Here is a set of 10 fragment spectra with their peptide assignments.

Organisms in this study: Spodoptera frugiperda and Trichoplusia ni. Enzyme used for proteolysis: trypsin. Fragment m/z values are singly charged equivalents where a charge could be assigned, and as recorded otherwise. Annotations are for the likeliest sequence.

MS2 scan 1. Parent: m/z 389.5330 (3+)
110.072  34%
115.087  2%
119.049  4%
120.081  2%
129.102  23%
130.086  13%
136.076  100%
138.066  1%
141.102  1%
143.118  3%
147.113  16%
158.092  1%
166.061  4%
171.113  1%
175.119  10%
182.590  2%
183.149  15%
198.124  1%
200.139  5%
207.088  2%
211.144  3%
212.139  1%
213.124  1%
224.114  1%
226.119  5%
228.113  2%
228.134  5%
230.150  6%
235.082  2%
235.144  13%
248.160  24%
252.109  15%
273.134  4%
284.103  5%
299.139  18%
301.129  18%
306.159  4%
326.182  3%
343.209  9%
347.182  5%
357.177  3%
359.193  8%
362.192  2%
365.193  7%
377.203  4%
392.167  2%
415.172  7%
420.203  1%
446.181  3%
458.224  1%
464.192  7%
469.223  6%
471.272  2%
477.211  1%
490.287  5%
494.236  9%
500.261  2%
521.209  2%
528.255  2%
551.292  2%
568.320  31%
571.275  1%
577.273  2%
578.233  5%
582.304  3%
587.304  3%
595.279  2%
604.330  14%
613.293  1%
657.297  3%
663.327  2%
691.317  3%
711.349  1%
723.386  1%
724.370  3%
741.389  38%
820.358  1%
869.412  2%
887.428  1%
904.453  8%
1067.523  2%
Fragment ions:
- y1 +K, 147.113
- y2 +T, 248.160
- y3 +E, 377.203
- y4 +I, 490.287
- y5 +N, 604.330
- y6 +H, 741.389
- y7 +Y, 904.453
- y8 +Y, 1067.523
- y1-H2O, 129.102
- y1-NH3, 130.086
- y2-H2O, 230.150
- y3-H2O, 359.193
- y5-NH3, 587.304
- y6-H2O^2+, 362.192
- y7-NH3, 887.428
- a2, 235.144
- internal NI-CO, 200.139
- internal HN-CO, 224.114
- internal NI, 228.134
- internal HN, 252.109
- internal YH-CO, 273.134
- internal YH, 301.129
- internal NIE, 357.177
- internal HNI, 365.193
- internal YHN, 415.172
- internal NIET, 458.224
- internal YYH, 464.192
- internal HNIE, 494.236
- internal YHNI, 528.255
- internal YYHN, 578.233
- imm. H, 110.072
- imm. Y, 136.076
Peptide call: VYYHNIETK
Conf.: 0.99

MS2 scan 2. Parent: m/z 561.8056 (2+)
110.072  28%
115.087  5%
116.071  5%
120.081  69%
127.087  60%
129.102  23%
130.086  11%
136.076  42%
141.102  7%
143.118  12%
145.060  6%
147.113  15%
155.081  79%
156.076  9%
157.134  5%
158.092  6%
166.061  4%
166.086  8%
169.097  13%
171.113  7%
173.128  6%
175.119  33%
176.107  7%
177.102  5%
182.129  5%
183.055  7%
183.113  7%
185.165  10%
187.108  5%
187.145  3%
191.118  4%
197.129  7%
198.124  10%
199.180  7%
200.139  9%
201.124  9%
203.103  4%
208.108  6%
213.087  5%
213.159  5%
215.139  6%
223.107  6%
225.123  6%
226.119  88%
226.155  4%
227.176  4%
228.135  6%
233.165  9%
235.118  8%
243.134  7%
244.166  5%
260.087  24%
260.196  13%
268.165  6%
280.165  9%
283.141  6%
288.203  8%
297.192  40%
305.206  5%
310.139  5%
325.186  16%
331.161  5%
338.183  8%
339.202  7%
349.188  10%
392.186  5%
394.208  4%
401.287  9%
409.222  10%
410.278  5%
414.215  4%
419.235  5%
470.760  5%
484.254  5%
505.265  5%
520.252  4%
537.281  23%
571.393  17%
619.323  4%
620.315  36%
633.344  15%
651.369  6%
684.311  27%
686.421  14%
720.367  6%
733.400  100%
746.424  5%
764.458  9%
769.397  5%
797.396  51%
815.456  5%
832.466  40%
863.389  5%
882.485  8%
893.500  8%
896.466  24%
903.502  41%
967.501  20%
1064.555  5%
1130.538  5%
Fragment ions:
- y1 +K, 147.113
- y2 +L, 260.196
- y5 +IYD, 651.369
- y6 +L, 764.458
- b2 +SG, 145.060
- b3 +D, 260.087
- y1-H2O, 129.102
- y1-NH3, 130.086
- imm. Y, 136.076
Peptide call: SGDVLIYDLK
Conf.: 0.90

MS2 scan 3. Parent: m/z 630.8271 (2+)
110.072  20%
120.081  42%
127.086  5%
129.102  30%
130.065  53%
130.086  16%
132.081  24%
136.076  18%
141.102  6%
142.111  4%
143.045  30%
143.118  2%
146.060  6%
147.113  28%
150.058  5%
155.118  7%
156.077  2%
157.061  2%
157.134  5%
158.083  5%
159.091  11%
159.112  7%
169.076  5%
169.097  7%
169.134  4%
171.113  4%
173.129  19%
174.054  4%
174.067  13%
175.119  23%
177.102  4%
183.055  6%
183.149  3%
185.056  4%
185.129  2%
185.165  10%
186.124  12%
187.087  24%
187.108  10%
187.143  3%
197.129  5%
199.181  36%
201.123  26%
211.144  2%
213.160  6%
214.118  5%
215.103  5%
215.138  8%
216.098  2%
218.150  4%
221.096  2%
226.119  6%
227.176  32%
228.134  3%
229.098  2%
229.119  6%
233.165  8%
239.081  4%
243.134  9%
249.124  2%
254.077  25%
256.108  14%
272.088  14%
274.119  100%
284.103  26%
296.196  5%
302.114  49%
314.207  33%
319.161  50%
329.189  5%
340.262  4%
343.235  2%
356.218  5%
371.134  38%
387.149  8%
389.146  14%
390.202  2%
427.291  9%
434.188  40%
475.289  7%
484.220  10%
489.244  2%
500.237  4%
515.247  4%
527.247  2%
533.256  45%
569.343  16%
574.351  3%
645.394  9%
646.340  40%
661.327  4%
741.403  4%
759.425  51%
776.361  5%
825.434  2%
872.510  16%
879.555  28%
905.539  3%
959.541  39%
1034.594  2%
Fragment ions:
- y1 +K, 147.113
- y3 +GD, 319.161
- y4 +D, 434.188
- y5 +V, 533.256
- y6 +I, 646.340
- y7 +I, 759.425
- y8 +I, 872.510
- y9 +S, 959.541
- b2 +DW, 302.114
- b3 +S, 389.146
- y1-H2O, 129.102
- y1-NH3, 130.086
- y5-H2O, 515.247
- b2-H2O, 284.103
- b3-H2O, 371.134
- b4-H2O, 484.220
- a2, 274.119
- internal SI-CO, 173.129
- internal IV-CO, 185.165
- internal VD-CO, 187.108
- internal II-CO, 199.181
- internal SI, 201.123
- internal IV, 213.160
- internal VD, 215.103
- internal II, 227.176
- internal SII-H2O, 296.196
- internal SII, 314.207
- internal III, 340.262
- internal VDGD, 387.149
- internal SIII, 427.291
- imm. W, 159.091
Peptide call: DWSIIIVDGDK
Conf.: 0.99

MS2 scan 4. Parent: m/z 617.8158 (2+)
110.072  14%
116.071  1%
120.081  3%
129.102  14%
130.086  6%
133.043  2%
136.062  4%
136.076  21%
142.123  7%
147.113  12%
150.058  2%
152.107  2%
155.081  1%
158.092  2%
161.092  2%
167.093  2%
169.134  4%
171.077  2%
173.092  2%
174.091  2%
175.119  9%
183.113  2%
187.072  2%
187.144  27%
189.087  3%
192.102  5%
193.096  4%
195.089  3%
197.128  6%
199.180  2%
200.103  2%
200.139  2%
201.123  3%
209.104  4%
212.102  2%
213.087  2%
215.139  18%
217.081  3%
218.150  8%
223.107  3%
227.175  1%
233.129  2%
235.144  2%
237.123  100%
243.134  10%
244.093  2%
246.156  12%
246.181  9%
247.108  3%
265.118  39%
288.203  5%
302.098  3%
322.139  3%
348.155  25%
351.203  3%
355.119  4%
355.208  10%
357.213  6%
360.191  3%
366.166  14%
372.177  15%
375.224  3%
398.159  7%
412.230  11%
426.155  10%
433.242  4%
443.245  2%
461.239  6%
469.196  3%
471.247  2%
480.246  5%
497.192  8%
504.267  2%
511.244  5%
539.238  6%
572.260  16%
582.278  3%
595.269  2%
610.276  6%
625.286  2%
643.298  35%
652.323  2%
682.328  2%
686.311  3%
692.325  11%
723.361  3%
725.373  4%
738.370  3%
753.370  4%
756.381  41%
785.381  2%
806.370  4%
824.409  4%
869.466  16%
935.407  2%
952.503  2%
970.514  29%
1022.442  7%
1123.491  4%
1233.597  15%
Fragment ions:
- y1 +K, 147.113
- y2 +A, 218.150
- y3 +H, 355.208
- y4 +G, 412.230
- y5 +C(+57.02), 572.260
- y6 +A, 643.298
- y7 +L, 756.381
- y8 +L, 869.466
- y9 +T, 970.514
- b2 +TY, 265.118
- b3 +T, 366.166
- y1-H2O, 129.102
- y1-NH3, 130.086
- y2-H2O, 200.139
- y2-NH3, 201.123
- y9-H2O, 952.503
- b2-H2O, 247.108
- b3-H2O, 348.155
- b4-H2O, 461.239
- a2, 237.123
- internal GH-CO, 167.093
- internal TL-CO, 187.144
- internal GH, 195.089
- internal TL-H2O, 197.128
- internal LL-CO, 199.180
- internal HA, 209.104
- internal TL, 215.139
- internal LL, 227.175
- internal C(+57.02)GH, 355.119
- internal AC(+57.02)GH, 426.155
- imm. H, 110.072
- imm. C(cam), 133.043
- imm. Y, 136.076
Peptide call: TYTLLAC(+57.02)GHAK
Conf.: 0.99

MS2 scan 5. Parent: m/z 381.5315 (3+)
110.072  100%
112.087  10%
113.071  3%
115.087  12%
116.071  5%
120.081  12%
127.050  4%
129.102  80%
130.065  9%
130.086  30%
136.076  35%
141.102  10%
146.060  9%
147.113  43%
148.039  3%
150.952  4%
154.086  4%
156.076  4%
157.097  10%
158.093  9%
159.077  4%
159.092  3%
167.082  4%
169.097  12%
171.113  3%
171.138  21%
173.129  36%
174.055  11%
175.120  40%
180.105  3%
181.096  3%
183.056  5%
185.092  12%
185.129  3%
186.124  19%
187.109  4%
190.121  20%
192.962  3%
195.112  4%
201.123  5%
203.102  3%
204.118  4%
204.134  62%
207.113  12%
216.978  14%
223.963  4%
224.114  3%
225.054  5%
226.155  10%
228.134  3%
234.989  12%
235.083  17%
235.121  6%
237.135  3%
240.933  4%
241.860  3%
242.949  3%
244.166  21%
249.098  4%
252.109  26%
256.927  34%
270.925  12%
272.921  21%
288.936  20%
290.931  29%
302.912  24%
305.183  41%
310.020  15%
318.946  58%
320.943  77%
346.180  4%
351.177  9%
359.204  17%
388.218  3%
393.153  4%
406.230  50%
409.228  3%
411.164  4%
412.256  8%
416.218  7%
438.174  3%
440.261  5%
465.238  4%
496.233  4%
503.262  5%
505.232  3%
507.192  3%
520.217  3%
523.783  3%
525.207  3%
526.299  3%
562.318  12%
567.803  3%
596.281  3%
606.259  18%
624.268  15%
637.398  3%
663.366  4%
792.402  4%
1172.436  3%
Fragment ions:
- y1 +K, 147.113
- y2 +G, 204.134
- y3 +T, 305.183
- y4 +T, 406.230
- y7 +GSL, 663.366
- y8 +E, 792.402
- y9^2+ +H, 465.238
- b3 +VNH, 351.177
- b6 +EGS, 624.268
- y1-H2O, 129.102
- y1-NH3, 130.086
- y2-NH3, 187.109
- y4-H2O, 388.218
- b5-NH3, 520.217
- b6-H2O, 606.259
- a2, 186.124
- a6, 596.281
- internal HEGS, 411.164
- internal NHEG, 438.174
- imm. H, 110.072
Peptide call: VNHEGSLTTGK
Conf.: 0.99

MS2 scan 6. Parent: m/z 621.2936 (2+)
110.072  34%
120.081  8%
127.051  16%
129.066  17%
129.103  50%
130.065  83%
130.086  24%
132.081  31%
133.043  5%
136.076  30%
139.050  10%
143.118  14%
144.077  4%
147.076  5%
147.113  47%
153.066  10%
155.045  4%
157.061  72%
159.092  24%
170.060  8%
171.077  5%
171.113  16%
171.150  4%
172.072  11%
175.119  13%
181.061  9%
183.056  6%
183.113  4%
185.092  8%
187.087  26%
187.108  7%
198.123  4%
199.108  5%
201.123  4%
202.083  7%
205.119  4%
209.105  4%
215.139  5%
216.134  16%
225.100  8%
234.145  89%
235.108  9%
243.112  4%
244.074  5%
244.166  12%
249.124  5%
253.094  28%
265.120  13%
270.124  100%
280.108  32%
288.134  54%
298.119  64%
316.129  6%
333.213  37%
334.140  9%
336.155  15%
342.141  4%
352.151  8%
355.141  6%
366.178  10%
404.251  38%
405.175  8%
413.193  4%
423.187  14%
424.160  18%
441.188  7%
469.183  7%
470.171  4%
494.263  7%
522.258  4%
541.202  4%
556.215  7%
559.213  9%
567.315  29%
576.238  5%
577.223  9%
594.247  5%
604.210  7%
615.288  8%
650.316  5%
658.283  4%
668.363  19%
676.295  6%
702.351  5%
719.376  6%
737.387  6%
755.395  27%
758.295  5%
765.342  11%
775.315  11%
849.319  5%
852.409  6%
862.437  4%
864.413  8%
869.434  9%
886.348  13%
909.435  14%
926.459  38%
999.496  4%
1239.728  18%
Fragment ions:
- y1 +K, 147.113
- y2 +S, 234.145
- y3 +V, 333.213
- y4 +A, 404.251
- y5 +Y, 567.315
- y6 +T, 668.363
- y7 +S, 755.395
- y8 +N, 869.434
- y9 +G, 926.459
- b2 +EW, 316.129
- y1-H2O, 129.103
- y1-NH3, 130.086
- y2-H2O, 216.134
- y7-H2O, 737.387
- y8-NH3, 852.409
- y9-NH3, 909.435
- b2-H2O, 298.119
- b3-H2O, 355.141
- b4-H2O, 469.183
- b4-NH3, 470.171
- b5-H2O, 556.215
- a2, 288.134
- internal STY-H2O, 334.140
- internal TYA, 336.155
- internal STY, 352.151
- internal STYA, 423.187
- imm. Y, 136.076
- imm. W, 159.092
Peptide call: EWGNSTYAVSK
Conf.: 0.99

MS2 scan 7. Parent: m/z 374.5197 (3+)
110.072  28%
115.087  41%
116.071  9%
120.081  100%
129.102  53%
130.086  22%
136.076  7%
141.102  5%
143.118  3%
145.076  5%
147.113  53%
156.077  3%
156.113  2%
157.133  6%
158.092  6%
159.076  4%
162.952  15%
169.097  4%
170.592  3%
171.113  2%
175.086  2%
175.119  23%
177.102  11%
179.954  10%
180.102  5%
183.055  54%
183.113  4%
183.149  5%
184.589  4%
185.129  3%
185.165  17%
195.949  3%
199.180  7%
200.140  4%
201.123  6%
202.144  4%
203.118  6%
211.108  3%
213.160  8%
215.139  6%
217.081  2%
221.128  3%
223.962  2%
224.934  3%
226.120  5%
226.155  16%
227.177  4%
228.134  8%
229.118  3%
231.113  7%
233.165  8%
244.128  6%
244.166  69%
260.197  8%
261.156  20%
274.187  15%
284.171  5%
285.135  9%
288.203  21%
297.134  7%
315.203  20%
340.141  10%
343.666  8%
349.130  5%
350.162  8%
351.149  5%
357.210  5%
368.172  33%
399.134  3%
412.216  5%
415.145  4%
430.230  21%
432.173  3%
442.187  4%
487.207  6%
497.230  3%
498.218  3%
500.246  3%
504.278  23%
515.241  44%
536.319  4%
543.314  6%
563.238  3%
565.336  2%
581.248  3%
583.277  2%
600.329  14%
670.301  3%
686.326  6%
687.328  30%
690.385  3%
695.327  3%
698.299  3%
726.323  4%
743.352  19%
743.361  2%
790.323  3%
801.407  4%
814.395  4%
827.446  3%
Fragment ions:
- y1 +K, 147.113
- y2 +P, 244.166
- y3 +A, 315.203
- y4 +D, 430.230
- y5 +L, 543.314
- y6 +F, 690.385
- y7 +H, 827.446
- b3 +M(+15.99)FH, 432.173
- y1-H2O, 129.102
- y1-NH3, 130.086
- y2-H2O, 226.155
- y4-H2O, 412.216
- b2-CH4SO, 231.113
- b3-CH4SO, 368.172
- b4-CH4SO, 515.241
- b6-CH4SO, 743.352
- b7-CH4SO, 814.395
- imm. H, 110.072
- imm. F, 120.081
Peptide call: M(+15.99)FHFLDAPK
Conf.: 0.99

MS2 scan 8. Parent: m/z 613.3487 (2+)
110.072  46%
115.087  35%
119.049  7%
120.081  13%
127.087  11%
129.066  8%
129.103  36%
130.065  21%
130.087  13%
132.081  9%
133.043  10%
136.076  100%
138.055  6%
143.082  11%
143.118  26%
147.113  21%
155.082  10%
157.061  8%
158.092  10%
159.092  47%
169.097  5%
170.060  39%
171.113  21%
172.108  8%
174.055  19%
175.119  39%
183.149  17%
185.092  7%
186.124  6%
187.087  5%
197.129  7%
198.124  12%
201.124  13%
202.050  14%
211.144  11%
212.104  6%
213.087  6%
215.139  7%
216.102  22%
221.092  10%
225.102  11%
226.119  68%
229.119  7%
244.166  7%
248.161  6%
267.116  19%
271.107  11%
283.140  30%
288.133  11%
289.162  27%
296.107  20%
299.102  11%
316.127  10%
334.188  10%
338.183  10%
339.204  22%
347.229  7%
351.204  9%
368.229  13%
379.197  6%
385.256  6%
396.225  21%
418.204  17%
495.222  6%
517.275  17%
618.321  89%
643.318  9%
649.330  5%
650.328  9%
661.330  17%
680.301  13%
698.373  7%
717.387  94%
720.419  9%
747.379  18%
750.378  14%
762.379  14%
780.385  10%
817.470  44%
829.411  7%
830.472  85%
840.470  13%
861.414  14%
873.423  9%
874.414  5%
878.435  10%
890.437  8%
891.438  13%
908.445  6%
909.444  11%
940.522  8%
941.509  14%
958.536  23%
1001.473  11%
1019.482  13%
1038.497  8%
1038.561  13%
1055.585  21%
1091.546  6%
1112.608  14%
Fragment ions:
- y1 +R, 175.119
- y3 +GG, 289.162
- y4 +E, 418.204
- y5 +V, 517.275
- y6 +T, 618.321
- y7 +V, 717.387
- y8 +L, 830.472
- y9 +Q, 958.536
- y10 +P, 1055.585
- y11 +G, 1112.608
- b2 +IG, 171.113
- b4 +PQ, 396.225
- y1-NH3, 158.092
- y9-H2O, 940.522
- y9-NH3, 941.509
- y10-NH3, 1038.561
- b4-NH3, 379.197
- a2, 143.118
- a4, 368.229
- internal GPQ, 283.140
- internal PQL, 339.204
Peptide call: IGPQLVTVEGGR
Conf.: 0.99

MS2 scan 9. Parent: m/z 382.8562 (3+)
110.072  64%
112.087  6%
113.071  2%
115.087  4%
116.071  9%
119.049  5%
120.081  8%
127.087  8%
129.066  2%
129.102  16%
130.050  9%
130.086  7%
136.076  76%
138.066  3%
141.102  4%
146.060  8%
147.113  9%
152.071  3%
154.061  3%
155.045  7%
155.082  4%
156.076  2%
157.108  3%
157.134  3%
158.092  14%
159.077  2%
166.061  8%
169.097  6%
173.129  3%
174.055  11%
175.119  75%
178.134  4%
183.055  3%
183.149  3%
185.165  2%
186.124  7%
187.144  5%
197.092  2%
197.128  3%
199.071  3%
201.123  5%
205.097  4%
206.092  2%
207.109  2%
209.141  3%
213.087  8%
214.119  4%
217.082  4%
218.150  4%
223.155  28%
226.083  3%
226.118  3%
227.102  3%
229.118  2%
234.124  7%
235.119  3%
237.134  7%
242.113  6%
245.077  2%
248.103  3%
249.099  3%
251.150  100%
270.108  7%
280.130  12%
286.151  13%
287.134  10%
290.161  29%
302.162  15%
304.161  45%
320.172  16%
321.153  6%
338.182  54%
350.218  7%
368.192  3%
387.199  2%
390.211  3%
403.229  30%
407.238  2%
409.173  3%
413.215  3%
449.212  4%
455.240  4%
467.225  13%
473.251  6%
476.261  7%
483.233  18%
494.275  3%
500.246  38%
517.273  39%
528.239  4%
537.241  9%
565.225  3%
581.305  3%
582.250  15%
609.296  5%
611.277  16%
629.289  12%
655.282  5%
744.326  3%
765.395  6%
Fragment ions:
- y1 +R, 175.119
- y2 +E, 304.161
- y3 +V, 403.229
- y4 +N, 517.273
- b2 +HL, 251.150
- b3 +S, 338.182
- b6 +YEN, 744.326
- y1-H2O, 157.108
- y1-NH3, 158.092
- y2-H2O, 286.151
- y2-NH3, 287.134
- y4-NH3, 500.246
- y5-NH3, 629.289
- b3-H2O, 320.172
- b4-H2O, 483.233
- a2, 223.155
- internal LS-CO, 173.129
- internal NV-CO, 186.124
- internal LS, 201.123
- internal NV, 214.119
- internal VE, 229.118
- imm. H, 110.072
- imm. R-NH3, 112.087
- imm. Y, 136.076
Peptide call: HLSYENVER
Conf.: 0.99

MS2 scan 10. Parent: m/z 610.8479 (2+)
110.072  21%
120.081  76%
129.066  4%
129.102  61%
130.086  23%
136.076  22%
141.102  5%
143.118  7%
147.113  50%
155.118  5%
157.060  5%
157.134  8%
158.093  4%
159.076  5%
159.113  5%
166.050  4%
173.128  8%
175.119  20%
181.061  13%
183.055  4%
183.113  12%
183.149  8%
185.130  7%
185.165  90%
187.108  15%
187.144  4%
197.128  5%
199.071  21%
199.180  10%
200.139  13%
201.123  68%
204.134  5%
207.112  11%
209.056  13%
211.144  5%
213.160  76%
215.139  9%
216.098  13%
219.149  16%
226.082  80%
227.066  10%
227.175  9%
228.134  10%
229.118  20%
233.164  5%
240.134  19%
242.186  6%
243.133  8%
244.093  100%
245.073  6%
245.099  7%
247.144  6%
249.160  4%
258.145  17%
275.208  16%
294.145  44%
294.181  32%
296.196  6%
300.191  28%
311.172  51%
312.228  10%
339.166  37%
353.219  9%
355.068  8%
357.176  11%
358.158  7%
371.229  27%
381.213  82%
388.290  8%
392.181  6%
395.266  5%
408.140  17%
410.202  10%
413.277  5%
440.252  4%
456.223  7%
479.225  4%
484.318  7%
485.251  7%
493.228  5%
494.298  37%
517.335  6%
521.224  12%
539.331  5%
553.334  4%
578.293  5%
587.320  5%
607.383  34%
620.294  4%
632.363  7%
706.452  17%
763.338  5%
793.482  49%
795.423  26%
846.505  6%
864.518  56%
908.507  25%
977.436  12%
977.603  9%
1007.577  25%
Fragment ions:
- y1 +K, 147.113
- y2 +F, 294.181
- y3 +S, 381.213
- y4 +I, 494.298
- y5 +L, 607.383
- y6 +V, 706.452
- y7 +S, 793.482
- y8 +A, 864.518
- y9 +I, 977.603
- b2 +EN, 244.093
- b3 +I, 357.176
- y1-H2O, 129.102
- y1-NH3, 130.086
- y8-H2O, 846.505
- b2-H2O, 226.082
- b2-NH3, 227.066
- b3-H2O, 339.166
- b4-H2O, 410.202
- a2, 216.098
- internal ASV-H2O, 240.134
- internal ASV, 258.145
- internal SVL, 300.191
- internal IASV, 371.229
- internal SVLI, 413.277
- imm. F, 120.081
Peptide call: ENIASVLISFK
Conf.: 0.99